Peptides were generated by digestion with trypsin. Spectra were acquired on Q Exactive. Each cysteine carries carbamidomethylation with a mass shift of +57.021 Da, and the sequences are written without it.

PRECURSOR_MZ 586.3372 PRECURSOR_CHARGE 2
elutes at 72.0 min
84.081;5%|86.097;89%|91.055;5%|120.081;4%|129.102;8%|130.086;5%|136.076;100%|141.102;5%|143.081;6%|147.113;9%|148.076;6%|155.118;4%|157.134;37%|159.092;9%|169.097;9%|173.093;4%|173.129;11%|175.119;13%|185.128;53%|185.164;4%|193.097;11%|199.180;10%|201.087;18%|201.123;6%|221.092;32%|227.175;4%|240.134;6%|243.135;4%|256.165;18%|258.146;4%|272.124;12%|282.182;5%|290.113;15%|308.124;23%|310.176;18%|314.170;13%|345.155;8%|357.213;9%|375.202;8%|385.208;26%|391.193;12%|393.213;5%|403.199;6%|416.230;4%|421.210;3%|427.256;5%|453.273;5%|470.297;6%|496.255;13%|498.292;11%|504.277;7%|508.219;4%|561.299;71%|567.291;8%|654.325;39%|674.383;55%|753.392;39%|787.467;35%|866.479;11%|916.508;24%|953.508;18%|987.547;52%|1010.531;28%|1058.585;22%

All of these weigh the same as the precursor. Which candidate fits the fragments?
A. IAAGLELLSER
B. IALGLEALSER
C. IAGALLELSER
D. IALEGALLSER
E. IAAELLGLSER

Answer: E, IAAELLGLSER.

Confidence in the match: high
Fragment annotation: 86.097 -> L/I immonium, 143.081 -> int AA, 157.134 -> a2, 173.093 -> int AE-CO, 173.129 -> int LS-CO, 175.119 -> y1, 185.128 -> b2, 199.180 -> int LL-CO, 201.087 -> int AE, 201.123 -> int LS, 227.175 -> int LL, 240.134 -> int GLS-H2O, 243.135 -> int EL, 256.165 -> b3, 258.146 -> int GLS, 272.124 -> int AAE, 314.170 -> int AEL, 357.213 -> a4, 385.208 -> b4, 391.193 -> y3, 427.256 -> int AELL, 470.297 -> a5, 498.292 -> b5, 504.277 -> y4, 561.299 -> y5, 674.383 -> y6, 787.467 -> y7, 916.508 -> y8, 987.547 -> y9, 1058.585 -> y10
Likely co-fragmented peptide: YGSLVSAWYK (2+), giving 147.113 -> y1, 221.092 -> b2, 308.124 -> b3, 310.176 -> y2, 421.210 -> b4, 496.255 -> y3, 567.291 -> y4, 654.325 -> y5, 753.392 -> y6, 866.479 -> y7, 953.508 -> y8, 1010.531 -> y9